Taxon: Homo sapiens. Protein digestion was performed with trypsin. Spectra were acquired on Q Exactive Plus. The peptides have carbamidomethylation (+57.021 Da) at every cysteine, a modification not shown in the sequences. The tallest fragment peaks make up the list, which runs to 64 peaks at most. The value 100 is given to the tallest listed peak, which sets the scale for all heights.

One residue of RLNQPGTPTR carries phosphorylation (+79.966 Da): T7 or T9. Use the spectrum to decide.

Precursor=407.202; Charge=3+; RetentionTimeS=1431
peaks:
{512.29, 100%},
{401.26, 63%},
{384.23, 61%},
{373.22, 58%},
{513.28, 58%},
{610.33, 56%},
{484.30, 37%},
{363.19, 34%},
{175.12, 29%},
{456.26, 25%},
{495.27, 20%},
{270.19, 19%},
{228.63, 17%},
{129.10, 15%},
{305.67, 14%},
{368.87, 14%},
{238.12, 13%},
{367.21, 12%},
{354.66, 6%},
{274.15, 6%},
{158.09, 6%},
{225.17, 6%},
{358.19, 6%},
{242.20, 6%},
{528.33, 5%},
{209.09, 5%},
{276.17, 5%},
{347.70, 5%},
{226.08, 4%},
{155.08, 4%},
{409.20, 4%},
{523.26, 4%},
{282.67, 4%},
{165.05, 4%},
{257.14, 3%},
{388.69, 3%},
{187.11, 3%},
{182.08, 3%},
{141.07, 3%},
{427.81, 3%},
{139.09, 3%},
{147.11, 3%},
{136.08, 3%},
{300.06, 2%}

Modification site T7, peptide RLNQPGT[Phospho]PTR. There is a fit between y3++ at 187.11, y2 at 276.17 and y3 at 373.22 and T7, and none between y3++ at 187.11, y2 at 276.17 and y3 at 373.22 and T9.

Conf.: 99%
Peak labels:
mz,ion
175.12,y1 +R
276.17,y2 +T
373.22,y3 +P
187.11,y3++
354.66,y6++ +PGT[Phospho]
270.19,b2 +RL
384.23,b3 +N
512.29,b4 +Q
158.09,y1-NH3
456.26,y4-H3PO4
228.63,y4-H3PO4++
513.28,y5-H3PO4
257.14,y5-H3PO4++
610.33,y6-H3PO4
305.67,y6-H3PO4++
367.21,b3-NH3
495.27,b4-NH3
242.20,a2
484.30,a4
155.08,internal PG